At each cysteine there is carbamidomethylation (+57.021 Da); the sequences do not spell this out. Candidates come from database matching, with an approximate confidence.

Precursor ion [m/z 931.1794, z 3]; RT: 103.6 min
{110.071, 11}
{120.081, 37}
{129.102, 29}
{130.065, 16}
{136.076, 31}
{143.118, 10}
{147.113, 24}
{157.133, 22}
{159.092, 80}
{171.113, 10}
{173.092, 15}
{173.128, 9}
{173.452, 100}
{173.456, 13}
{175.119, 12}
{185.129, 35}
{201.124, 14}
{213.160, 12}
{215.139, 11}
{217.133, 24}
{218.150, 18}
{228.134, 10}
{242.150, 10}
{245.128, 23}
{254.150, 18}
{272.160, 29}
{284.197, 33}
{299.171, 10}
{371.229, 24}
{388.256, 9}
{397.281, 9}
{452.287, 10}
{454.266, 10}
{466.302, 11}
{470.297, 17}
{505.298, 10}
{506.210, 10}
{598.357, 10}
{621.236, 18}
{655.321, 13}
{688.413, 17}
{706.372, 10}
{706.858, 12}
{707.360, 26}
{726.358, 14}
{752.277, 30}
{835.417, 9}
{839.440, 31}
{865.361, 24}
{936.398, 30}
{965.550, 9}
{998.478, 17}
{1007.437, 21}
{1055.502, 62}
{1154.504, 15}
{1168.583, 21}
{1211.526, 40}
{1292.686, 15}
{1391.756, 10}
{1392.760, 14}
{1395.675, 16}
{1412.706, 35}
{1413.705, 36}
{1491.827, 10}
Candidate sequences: {"ALVLNSIGLVTALNPFIGYENSTSVAK": 0.98}
Elemental formula: C127H207N31O39 | Monoisotopic mass: 2790.5167 Da | Error: -0.1 ppm | Share of listed intensity explained: 43% | Cleavages seen: 13 of 26 | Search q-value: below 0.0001 | Protein match: Aspartate ammonia-lyase (aspA2, A0AA86E0R0) | Position in protein: 400-426
Fragment annotation:
120.081  F immonium
129.102  y1-H2O
136.076  Y immonium
147.113  y1
157.133  a2
185.129  b2
201.124  y2-NH3
218.150  y2
254.150  int(VTA-H2O)
272.160  int(VTA)
284.197  b3
299.171  int(ALN)
371.229  int(SIGL)
397.281  b4
505.298  y5
598.357  b6
706.372  y7
706.858  y13^2+
835.417  y8
998.478  y9
1055.502  y10
1168.583  y11
1395.675  y13-NH3
1412.706  y13
1413.705  y13 isotope

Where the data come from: Species listed for the study: Sulfurospirillum multivorans and Sulfurospirillum cavolei NBRC 109482. Experimental condition: material: cells; extract: crude extract, short SDS gel cleanup. The sample was digested using trypsin. MS instrument: Orbitrap Fusion | fragmentation: HCD.